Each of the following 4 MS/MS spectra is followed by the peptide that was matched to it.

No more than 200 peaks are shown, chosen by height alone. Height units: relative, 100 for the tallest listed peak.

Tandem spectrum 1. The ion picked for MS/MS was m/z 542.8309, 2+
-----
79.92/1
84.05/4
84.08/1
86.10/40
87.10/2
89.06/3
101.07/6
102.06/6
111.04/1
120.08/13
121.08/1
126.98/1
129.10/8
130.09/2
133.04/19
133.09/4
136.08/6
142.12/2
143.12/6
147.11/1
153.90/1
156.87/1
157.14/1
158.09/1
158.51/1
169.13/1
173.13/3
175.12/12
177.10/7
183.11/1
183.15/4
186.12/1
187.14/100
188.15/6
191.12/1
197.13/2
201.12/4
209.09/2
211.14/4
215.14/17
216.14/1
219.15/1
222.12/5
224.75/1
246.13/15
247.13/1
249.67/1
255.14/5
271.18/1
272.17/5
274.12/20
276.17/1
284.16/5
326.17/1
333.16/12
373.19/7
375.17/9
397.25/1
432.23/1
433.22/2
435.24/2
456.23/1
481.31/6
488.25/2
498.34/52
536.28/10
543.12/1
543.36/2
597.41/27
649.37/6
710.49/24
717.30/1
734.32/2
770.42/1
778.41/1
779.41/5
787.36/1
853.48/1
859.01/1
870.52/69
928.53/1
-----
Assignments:
- Imm-L/I, 86.10
- Imm-L/I iso1, 87.10
- Imm-C(cam), 133.04
- y1-NH3, 158.09
- y1, 175.12
- int(PI-CO), 183.15
- a2, 187.14
- a2 iso1, 188.15
- b2-H2O, 197.13
- int(PI), 211.14
- b2, 215.14
- b2 iso1, 216.14
- int(IC(cam)-CO), 246.13
- int(IC(cam)-CO) iso1, 247.13
- y4 2+, 249.67
- y2-NH3, 271.18
- int(IC(cam)), 274.12
- int(C(cam)LV), 373.19
- b3, 375.17
- y4-NH3, 481.31
- b4, 488.25
- y4, 498.34
- y5, 597.41
- y6, 710.49
- y7, 870.52
Best hit: TIC(cam)LVPILR [0.99]
Bonds covered: 5 of 8; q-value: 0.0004; Species: Verticillium dahliae

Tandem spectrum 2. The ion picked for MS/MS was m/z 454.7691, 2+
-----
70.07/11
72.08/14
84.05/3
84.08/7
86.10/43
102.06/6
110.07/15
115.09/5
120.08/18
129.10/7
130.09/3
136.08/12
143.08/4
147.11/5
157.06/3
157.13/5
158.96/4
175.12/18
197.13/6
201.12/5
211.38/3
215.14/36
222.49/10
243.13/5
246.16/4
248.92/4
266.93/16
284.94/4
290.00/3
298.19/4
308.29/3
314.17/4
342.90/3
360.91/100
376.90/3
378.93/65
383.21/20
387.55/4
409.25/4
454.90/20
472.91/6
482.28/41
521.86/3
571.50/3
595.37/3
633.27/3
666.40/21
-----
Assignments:
- Imm-V, 72.08
- Imm-E-H2O, 84.05
- Imm-L/I, 86.10
- a1, 102.06
- Imm-H, 110.07
- y1, 175.12
- a2, 215.14
- b2, 243.13
- y2, 246.16
- y5 2+, 298.19
- b3, 314.17
- y3, 383.21
- b4-H2O, 409.25
- y4, 482.28
- y5, 595.37
- y6, 666.40
Best hit: ELAIVHAR [0.99]
Bonds covered: 6 of 7; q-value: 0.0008; Species: Verticillium dahliae

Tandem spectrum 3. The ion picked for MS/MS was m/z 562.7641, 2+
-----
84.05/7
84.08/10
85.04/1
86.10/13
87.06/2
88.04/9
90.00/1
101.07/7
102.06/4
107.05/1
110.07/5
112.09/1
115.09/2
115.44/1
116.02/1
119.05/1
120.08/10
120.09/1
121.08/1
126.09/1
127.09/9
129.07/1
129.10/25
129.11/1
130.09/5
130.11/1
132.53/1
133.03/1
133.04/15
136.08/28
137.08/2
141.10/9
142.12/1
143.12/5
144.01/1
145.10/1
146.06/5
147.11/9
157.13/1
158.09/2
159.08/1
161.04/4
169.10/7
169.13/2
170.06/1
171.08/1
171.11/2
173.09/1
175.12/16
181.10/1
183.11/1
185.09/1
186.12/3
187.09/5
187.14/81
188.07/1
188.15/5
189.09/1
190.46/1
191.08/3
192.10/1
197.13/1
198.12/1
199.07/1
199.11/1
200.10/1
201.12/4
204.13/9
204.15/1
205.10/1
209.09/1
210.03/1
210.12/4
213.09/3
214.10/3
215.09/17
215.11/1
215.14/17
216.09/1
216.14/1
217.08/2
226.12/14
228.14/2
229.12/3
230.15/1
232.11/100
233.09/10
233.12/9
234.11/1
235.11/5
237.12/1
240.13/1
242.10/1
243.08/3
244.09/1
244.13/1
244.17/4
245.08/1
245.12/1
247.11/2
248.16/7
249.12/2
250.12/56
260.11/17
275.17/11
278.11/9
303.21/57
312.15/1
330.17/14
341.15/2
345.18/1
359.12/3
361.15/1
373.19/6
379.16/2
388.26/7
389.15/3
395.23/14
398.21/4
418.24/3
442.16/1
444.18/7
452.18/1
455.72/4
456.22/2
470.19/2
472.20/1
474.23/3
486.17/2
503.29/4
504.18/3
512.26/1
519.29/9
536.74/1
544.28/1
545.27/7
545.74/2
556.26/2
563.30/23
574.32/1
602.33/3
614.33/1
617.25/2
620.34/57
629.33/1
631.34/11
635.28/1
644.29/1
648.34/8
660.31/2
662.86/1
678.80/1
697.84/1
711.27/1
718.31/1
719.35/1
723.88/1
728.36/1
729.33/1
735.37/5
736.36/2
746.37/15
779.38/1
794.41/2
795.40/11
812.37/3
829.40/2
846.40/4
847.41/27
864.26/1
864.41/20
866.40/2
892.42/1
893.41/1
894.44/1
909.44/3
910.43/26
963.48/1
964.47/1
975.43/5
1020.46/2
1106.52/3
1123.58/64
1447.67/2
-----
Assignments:
- Imm-K-NH3, 84.08
- Imm-L/I, 86.10
- a1, 87.06
- Imm-D, 88.04
- y1-H2O, 129.10
- y1-NH3, 130.09
- y1-H2O iso1, 130.11
- Imm-Y, 136.08
- Imm-Y iso1, 137.08
- y1, 147.11
- y2-H2O, 186.12
- y2, 204.13
- int(DGA), 244.09
- a2, 250.12
- b2-H2O, 260.11
- y3, 275.17
- b2, 278.11
- int(DGAD), 359.12
- b3-H2O, 361.15
- b3, 379.16
- y4, 388.26
- y5, 503.29
- y6, 574.32
- y7, 631.34
- y8-H2O, 728.36
- y8, 746.37
- y9-H2O, 829.40
- y9, 847.41
Best hit: NYTDGADLAGK [0.99]
Bonds covered: 9 of 10; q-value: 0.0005

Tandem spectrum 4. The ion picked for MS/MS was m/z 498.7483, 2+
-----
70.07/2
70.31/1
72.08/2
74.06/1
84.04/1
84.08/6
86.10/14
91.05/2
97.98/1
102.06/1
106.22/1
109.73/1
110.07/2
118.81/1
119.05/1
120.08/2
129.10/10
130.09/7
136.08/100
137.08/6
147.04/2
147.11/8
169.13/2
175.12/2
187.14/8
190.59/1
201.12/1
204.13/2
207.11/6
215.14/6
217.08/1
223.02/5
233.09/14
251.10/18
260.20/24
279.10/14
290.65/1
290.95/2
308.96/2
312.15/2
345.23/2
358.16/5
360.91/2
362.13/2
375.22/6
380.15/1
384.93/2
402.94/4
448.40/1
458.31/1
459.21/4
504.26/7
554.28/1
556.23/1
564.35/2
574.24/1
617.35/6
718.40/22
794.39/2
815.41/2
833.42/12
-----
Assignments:
- Imm-T, 74.06
- Imm-E-H2O, 84.04
- Imm-K-NH3, 84.08
- Imm-L/I, 86.10
- Imm-E, 102.06
- y1-H2O, 129.10
- y1-NH3, 130.09
- Imm-Y, 136.08
- Imm-Y iso1, 137.08
- y1, 147.11
- int(TL-CO), 187.14
- int(TL), 215.14
- int(DT), 217.08
- a2, 251.10
- y2, 260.20
- b2, 279.10
- int(LED), 358.16
- b3-H2O, 362.13
- y3, 375.22
- b3, 380.15
- int(DTLE), 459.21
- y4, 504.26
- y5, 617.35
- y6, 718.40
- y7-H2O, 815.41
- y7, 833.42
Best hit: YDTLEDLK [0.99]
Bonds covered: 7 of 7; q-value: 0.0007; Species: Verticillium dahliae

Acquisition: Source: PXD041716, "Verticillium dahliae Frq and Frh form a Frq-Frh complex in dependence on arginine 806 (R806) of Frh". The sample analysed here came from Verticillium dahliae JR2. Protease used: trypsin. MS instrument: Q Exactive HF. Note that fragments of known charge are reported as if singly charged.